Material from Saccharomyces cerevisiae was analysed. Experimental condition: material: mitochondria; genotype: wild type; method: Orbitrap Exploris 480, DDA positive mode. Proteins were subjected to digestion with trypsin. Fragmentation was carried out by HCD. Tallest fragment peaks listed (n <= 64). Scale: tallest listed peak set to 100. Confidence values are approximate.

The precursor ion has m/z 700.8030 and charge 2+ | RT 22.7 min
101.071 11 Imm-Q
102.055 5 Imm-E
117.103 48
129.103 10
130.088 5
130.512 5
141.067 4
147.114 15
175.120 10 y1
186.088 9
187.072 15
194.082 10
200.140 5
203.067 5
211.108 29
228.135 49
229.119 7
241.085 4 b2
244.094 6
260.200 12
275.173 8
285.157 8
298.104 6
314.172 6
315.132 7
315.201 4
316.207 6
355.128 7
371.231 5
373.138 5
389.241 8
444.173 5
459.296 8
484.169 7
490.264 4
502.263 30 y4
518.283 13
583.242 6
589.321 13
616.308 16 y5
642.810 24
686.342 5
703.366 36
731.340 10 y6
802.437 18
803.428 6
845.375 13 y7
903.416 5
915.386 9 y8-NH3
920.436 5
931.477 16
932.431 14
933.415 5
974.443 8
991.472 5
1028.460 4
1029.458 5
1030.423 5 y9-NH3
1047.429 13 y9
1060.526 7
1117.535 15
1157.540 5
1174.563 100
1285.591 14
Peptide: [-17.0265]-QEIDSNDNPTER
Match probability: 90%
Mods: cyclisation to pyroglutamate on the N-terminus; Error: +4.5 ppm; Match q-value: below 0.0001; From protein: Small ribosomal subunit protein uS2m (MRP4, P32902); Protein positions: 293-304; Observed mass: 1399.591 Da; Stretches of unproven order: Q1-E2, D4-S5, P9-E11